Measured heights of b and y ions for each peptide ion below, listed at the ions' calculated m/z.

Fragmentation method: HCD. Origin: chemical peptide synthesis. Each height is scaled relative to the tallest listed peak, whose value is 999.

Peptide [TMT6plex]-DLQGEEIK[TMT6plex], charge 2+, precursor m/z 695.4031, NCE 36
345.197 (999) "b1"
376.276 (769) "y1"
458.281 (500) "b2"
489.360 (490) "y2"
586.340 (589) "b3"
618.402 (330) "y3"
643.361 (180) "b4"
747.445 (130) "y4"
772.404 (390) "b5"
804.466 (629) "y5"
901.446 (629) "b6"
932.525 (240) "y6"
1014.531 (320) "b7"
1045.609 (370) "y7"

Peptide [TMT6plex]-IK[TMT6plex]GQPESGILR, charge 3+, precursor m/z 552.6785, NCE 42
175.119 (999) "y1"
288.203 (80) "y2"
343.254 (230) "b1"
350.760 (110) "b2²⁺"
379.270 (180) "b3²⁺"
386.222 (20) "y7²⁺"
401.287 (20) "y3"
443.300 (729) "b4²⁺"
458.309 (70) "y4"
491.826 (20) "b5²⁺"
545.341 (380) "y5"
556.347 (290) "b6²⁺"
599.863 (230) "b7²⁺"
628.374 (539) "b8²⁺"
657.391 (170) "y10²⁺"
674.383 (80) "y6"
684.916 (70) "b9²⁺"
741.458 (90) "b10²⁺"
757.534 (20) "b3"
771.436 (350) "y7"
885.592 (60) "b4"
899.495 (20) "y8"
956.516 (100) "y9"
1255.741 (20) "b8"

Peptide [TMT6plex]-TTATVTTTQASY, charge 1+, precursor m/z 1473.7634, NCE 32
331.218 (150) "b1"
432.266 (200) "b2"
503.303 (390) "b3"
604.350 (999) "b4"
703.419 (989) "b5"
804.466 (769) "b6"
905.514 (440) "b7"
1006.562 (370) "b8"
1134.620 (529) "b9"
1205.657 (420) "b10"
1292.690 (230) "b11"

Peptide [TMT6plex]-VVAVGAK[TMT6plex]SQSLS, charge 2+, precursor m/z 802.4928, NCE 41
329.239 (999) "b1"
428.307 (649) "b2"
499.344 (819) "b3"
542.368 (120) "b7²⁺"
585.884 (100) "b8²⁺"
598.413 (300) "b4"
649.913 (170) "b9²⁺"
655.434 (200) "b5"
693.429 (180) "b10²⁺"
726.471 (120) "b6"
749.971 (50) "b11²⁺"
878.514 (130) "y6"
1006.573 (220) "y8"
1105.641 (80) "y9"
1176.679 (130) "y10"
1275.747 (90) "y11"

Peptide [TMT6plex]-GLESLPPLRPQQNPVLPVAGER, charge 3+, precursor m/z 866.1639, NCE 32
175.119 (450) "y1"
287.192 (130) "b1"
361.183 (30) "y3"
400.276 (170) "b2"
420.751 (10) "y8²⁺"
432.220 (40) "y4"
469.277 (20) "y9²⁺"
529.318 (310) "b3"
596.866 (360) "b9²⁺"
616.350 (350) "b4"
628.341 (220) "y6"
645.393 (10) "b10²⁺"
702.883 (80) "y13²⁺"
709.422 (40) "b11²⁺"
729.434 (739) "b5"
741.425 (90) "y7"
773.451 (80) "b12²⁺"
780.934 (40) "y14²⁺"
826.487 (50) "b6"
830.473 (410) "b13²⁺"
837.476 (20) "y15²⁺"
840.494 (30) "y8"
878.999 (60) "b14²⁺"
886.002 (80) "y16²⁺"
928.533 (340) "b15²⁺"
934.529 (999) "y17²⁺"
937.547 (290) "y9"
985.075 (480) "b16²⁺"
991.071 (130) "y18²⁺"
1033.602 (20) "b17²⁺"
1034.587 (370) "y19²⁺"
1051.589 (80) "y10"
1083.136 (80) "b18²⁺"
1099.108 (190) "y20²⁺"
1118.654 (50) "b19²⁺"
1147.165 (20) "b20²⁺"
1155.650 (80) "y21²⁺"
1179.648 (40) "y11"
1192.725 (10) "b9"
1211.686 (170) "b21²⁺"
1404.759 (190) "y13"